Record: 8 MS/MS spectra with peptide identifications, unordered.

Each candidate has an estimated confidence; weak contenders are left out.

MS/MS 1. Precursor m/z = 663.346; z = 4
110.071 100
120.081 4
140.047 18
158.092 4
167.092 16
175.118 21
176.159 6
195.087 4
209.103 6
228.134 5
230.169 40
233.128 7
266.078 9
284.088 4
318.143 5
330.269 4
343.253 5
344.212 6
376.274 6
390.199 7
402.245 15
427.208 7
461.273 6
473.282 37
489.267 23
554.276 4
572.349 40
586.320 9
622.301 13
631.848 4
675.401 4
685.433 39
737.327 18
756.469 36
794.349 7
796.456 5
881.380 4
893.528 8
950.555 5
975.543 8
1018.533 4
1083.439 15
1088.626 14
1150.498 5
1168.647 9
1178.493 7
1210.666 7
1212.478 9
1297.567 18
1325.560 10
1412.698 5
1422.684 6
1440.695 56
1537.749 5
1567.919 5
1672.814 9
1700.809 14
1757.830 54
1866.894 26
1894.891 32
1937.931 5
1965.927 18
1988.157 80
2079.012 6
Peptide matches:
1. [TMT6plex]-NYDDGSSDK[TMT6plex]PYGHALVAGVAR (very high)
Bond coverage: 16 of 20; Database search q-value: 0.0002; From protein: 60S ribosomal protein L27 (NEMVEDRAFT_v1g234712, A7S072); Precursor neutral mass: 2649.355 Da; Residues the ladder does not order: Y2-D3, S7-D8, G18-A20
Annotation: Imm-H at 110.071; b9 at 1440.695; b12 at 1757.830; cleaved tag at 230.169; y6 at 572.349; y7 at 685.433; y5 at 473.282; y8 at 756.469; b13 at 1894.891; a13 at 1866.894; b2-H2O at 489.267; y1 at 175.118; b14 at 1965.927; b4 at 737.327; internal GH-CO at 167.092; b8 at 1083.439; y4 at 402.245; b11 at 1700.809; b3 at 622.301; a11 at 1672.814; y9 at 893.528; b5 at 794.349; y12 at 1210.666; b1 at 344.212; b9-H2O at 1422.684; internal HA at 209.103; b15 at 2079.012; b10 at 1537.749; y13 at 1567.919; internal PYG at 318.143; internal VAG at 228.134; a9 at 1412.698; y10 at 950.555; a14 at 1937.931; y1-NH3 at 158.092; b6 at 881.380; internal GH at 195.087; internal K[TMT6plex]PYG at 675.401

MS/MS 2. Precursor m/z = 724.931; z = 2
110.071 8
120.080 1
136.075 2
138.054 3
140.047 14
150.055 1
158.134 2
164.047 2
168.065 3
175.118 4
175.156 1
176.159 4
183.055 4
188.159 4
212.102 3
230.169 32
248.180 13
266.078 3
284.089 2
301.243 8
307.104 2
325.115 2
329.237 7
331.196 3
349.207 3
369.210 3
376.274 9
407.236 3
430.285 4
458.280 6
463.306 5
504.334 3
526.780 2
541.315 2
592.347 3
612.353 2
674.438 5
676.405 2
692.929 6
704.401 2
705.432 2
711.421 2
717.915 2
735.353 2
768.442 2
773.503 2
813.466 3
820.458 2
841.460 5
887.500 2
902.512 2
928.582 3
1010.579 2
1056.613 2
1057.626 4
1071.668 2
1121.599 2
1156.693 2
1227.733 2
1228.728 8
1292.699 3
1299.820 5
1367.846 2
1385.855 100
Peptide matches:
1. [TMT6plex]-VEM[Oxidation]AVGLQK[TMT6plex] (high)
Bond coverage: 6 of 8; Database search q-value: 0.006; Precursor neutral mass: 1447.847 Da; Residues the ladder does not order: M3-A4, G6-L7
Annotation: cleaved tag at 230.169; y1 at 376.274; a1 at 301.243; b1 at 329.237; p-CH4SO(2+) at 692.929; b2 at 458.280; y4 at 674.438; a2 at 430.285; y2 at 504.334; b5-CH4SO at 711.421; b4-CH4SO at 612.353; b3-CH4SO at 541.315; y5 at 773.503; b6-CH4SO at 768.442

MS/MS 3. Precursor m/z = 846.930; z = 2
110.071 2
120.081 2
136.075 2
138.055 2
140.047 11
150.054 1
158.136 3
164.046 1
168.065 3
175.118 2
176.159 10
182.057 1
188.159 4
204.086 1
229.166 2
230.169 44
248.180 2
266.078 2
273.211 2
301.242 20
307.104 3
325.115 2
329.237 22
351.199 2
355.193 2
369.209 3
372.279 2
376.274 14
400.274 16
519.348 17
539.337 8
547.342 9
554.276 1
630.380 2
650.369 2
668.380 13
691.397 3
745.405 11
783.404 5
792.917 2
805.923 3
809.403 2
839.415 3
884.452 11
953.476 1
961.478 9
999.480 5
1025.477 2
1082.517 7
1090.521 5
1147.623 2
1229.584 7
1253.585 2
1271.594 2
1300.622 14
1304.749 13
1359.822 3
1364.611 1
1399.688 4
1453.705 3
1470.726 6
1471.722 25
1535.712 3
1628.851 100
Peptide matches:
1. [TMT6plex]-VAFM[Oxidation]DTDEYK[TMT6plex] (very high)
Bond coverage: 9 of 9; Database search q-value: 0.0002; From protein: Succinate dehydrogenase [ubiquinone] iron-sulfur subunit, mitochondrial (NEMVEDRAFT_v1g181975, A7RU24); Precursor neutral mass: 1691.845 Da; Residues the ladder does not order: none
Annotation: cleaved tag at 230.169; b1 at 329.237; a1 at 301.242; a3 at 519.348; b2 at 400.274; y1 at 376.274; y9-CH4SO at 1300.622; y3 at 668.380; y5 at 884.452; b5-CH4SO at 745.405; b7-CH4SO at 961.478; b3 at 547.342; y2 at 539.337; y8-CH4SO at 1229.584; y7-CH4SO at 1082.517; y6 at 999.480; y4 at 783.404; b8-CH4SO at 1090.521; b7 at 1025.477; a2 at 372.279; b9-CH4SO at 1253.585; Imm-Y at 136.075; b4-CH4SO at 630.380; b5 at 809.403; y3-H2O at 650.369; Imm-F at 120.081; y9 at 1364.611

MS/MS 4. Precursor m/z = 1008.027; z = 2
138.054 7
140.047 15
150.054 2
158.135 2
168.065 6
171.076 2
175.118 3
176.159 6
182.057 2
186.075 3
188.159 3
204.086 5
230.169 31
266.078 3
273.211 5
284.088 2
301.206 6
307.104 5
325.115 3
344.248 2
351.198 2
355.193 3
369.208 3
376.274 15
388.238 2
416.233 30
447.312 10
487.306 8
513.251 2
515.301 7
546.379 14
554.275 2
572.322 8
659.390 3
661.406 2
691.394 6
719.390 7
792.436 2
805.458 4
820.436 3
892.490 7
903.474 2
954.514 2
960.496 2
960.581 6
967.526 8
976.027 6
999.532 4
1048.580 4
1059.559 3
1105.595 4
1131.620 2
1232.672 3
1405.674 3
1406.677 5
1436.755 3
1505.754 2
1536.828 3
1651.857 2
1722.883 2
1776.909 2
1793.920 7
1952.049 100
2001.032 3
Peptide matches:
1. [TMT6plex]-ADVGFTM[Oxidation]GVSGSDVAK[TMT6plex] (very high)
Bond coverage: 13 of 15; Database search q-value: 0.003; From protein: Calcium-transporting ATPase (NEMVEDRAFT_v1g166010, A7S3H9); Precursor neutral mass: 2014.039 Da; Residues the ladder does not order: G8-V9, G11-S12
Annotation: cleaved tag at 230.169; b2 at 416.233; y1 at 376.274; y3 at 546.379; y2 at 447.312; b4 at 572.322; a3 at 487.306; b3 at 515.301; y7 at 892.490; b5 at 719.390; p-CH4SO(2+) at 976.027; a5 at 691.394; b1 at 301.206; a1 at 273.211; y9 at 1048.580; y6 at 805.458; b6 at 820.436; b9-CH4SO at 1059.559; b13-CH4SO at 1405.674; y13-CH4SO at 1436.755; y4 at 661.406; y10-CH4SO at 1131.620; b7-CH4SO at 903.474; b8-CH4SO at 960.496; a2 at 388.238

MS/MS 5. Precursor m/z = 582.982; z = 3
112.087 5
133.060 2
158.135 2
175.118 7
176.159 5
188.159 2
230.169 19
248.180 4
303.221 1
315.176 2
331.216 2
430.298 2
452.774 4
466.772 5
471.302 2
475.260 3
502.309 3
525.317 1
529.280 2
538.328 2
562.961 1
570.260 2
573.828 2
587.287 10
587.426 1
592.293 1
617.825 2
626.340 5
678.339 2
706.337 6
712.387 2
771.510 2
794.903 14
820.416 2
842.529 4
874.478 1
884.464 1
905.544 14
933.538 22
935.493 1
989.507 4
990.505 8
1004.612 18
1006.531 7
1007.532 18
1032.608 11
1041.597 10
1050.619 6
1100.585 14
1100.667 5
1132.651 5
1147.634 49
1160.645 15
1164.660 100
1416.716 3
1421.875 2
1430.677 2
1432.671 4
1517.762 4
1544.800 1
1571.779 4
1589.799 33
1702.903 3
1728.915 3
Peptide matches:
1. [TMT6plex]-TC[Carbamidomethyl]TNPK[TMT6plex]PSNGGR (high)
Bond coverage: 5 of 11; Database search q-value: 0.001; From protein: Uncharacterized protein (NEMVEDRAFT_v1g208719, A7S971); Precursor neutral mass: 1745.924 Da; Residues the ladder does not order: C2-T3, P5-K6, P7-G11
Annotation: cleaved tag at 230.169; b6 at 1160.645; y8 at 1041.597; y6 at 587.287; y1 at 175.118; b4 at 706.337; a6 at 1132.651; Imm-R-NH3 at 112.087; y11 at 1416.716; b1 at 331.216; y6-NH3 at 570.260; a4 at 678.339; b3 at 592.293; a1 at 303.221

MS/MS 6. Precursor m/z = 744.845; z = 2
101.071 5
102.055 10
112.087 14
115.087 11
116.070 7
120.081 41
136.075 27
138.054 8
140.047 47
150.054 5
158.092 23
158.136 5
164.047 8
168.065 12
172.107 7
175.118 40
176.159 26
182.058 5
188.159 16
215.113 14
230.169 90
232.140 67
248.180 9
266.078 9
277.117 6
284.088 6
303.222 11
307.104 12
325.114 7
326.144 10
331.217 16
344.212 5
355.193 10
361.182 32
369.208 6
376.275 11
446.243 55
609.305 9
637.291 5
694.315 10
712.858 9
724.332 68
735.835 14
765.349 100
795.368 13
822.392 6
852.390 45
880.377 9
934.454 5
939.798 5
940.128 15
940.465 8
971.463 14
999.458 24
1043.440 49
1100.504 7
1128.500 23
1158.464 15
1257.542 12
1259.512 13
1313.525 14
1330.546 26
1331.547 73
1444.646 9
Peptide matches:
1. [TMT6plex]-TDYDAGFEEGR (very high)
Bond coverage: 10 of 10; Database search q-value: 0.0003; From protein: Nuclear cap-binding protein subunit 2 (NEMVEDRAFT_v1g167764, A7S8K1); Precursor neutral mass: 1487.675 Da; Residues the ladder does not order: none
Annotation: y7 at 765.349; cleaved tag at 230.169; b4 at 724.332; y2 at 232.140; b2 at 446.243; y9 at 1043.440; b6 at 852.390; Imm-F at 120.081; y1 at 175.118; y3 at 361.182; Imm-Y at 136.075; b7 at 999.458; b8 at 1128.500; y1-NH3 at 158.092; b1 at 331.217; y10 at 1158.464; y2-NH3 at 215.113; Imm-R-NH3 at 112.087; a7 at 971.463; p-H2O(2+) at 735.835; b5 at 795.368; b9 at 1257.542; a1 at 303.222; Imm-E at 102.055; y6 at 694.315; y8 at 880.377; b3 at 609.305; a8 at 1100.504; internal FE at 277.117; y5 at 637.291

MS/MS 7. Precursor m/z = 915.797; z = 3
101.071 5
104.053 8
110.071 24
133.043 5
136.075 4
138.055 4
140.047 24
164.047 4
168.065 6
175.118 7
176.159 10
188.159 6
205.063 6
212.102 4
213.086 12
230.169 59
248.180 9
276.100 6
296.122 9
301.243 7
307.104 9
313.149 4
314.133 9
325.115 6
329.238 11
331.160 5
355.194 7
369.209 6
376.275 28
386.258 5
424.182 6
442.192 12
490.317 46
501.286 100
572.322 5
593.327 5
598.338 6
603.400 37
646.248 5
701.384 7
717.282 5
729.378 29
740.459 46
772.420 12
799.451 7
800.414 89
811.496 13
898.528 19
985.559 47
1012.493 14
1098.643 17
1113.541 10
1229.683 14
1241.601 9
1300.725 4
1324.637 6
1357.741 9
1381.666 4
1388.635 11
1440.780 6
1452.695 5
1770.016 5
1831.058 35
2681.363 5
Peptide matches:
1. [TMT6plex]-VGDPMAPDTQM[Oxidation]GAMISSAHLNK[TMT6plex] (very high)
Bond coverage: 20 of 21; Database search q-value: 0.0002; From protein: Aldehyde dehydrogenase domain-containing protein (NEMVEDRAFT_v1g192075, A7SPJ4); Precursor neutral mass: 2744.369 Da; Residues the ladder does not order: P7-D8
Annotation: b3 at 501.286; b6 at 800.414; cleaved tag at 230.169; y7 at 985.559; y2 at 490.317; y4 at 740.459; y3 at 603.400; b5 at 729.378; y1 at 376.275; Imm-H at 110.071; y6 at 898.528; y8 at 1098.643; y9 at 1229.683; b8 at 1012.493; y5 at 811.496; internal DP at 213.086; internal PDTQ at 442.192; a6 at 772.420; b11 at 1388.635; b1 at 329.238; b9 at 1113.541; b10 at 1241.601; internal PDT at 314.133; y11 at 1357.741; internal PDT-H2O at 296.122; Imm-M at 104.053; a5 at 701.384; a1 at 301.243; internal QM[Oxidation] at 276.100; y12-CH4SO at 1440.780; b4 at 598.338; internal M[Oxidation]G at 205.063; b11-CH4SO at 1324.637; Imm-Q at 101.071; b13-CH4SO at 1452.695; internal PDTQM[Oxidation]G at 646.248; b2 at 386.258; y10 at 1300.725; b12-CH4SO at 1381.666

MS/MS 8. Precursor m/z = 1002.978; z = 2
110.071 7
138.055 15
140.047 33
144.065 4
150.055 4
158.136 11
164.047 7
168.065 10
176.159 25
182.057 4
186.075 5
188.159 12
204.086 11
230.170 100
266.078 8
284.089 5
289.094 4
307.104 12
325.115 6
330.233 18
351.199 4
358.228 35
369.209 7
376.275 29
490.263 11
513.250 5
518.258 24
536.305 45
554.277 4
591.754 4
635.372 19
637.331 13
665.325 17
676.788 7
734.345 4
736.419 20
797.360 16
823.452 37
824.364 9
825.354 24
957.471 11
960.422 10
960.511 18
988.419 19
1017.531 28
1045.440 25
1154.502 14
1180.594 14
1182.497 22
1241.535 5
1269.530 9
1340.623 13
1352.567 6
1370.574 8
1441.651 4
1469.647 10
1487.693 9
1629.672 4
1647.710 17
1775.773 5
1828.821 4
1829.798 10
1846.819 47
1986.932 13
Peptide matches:
1. [TMT6plex]-QC[Carbamidomethyl]FC[Carbamidomethyl]YGHSTVC[Carbamidomethyl]K[TMT6plex] (very high)
Bond coverage: 11 of 11; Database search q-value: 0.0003; From protein: Laminin subunit gamma-1 (NEMVEDRAFT_v1g119462, A7SIF3); Precursor neutral mass: 2003.941 Da; Residues the ladder does not order: none
Annotation: cleaved tag at 230.170; y2 at 536.305; y5 at 823.452; b1 at 358.228; y1 at 376.275; y7 at 1017.531; b6 at 1045.440; b2 at 518.258; b4 at 825.354; b7 at 1182.497; y4 at 736.419; y3 at 635.372; b5 at 988.419; a1 at 330.233; y6 at 960.511; y11 at 1647.710; b3 at 665.325; a4 at 797.360; a7 at 1154.502; y8 at 1180.594; a3 at 637.331; y9 at 1340.623; a2 at 490.263; b10 at 1469.647; a5 at 960.422; y10 at 1487.693; b8 at 1269.530; y11(2+) at 824.364; b9 at 1370.574; Imm-H at 110.071; b9-H2O(2+) at 676.788; b9-H2O at 1352.567; a8 at 1241.535; b11 at 1629.672; b7(2+) at 591.754; a10 at 1441.651

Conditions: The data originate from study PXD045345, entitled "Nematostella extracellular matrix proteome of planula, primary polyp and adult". The sample under study is from Nematostella vectensis. The protease here was trypsin. The measurements were made on Q Exactive.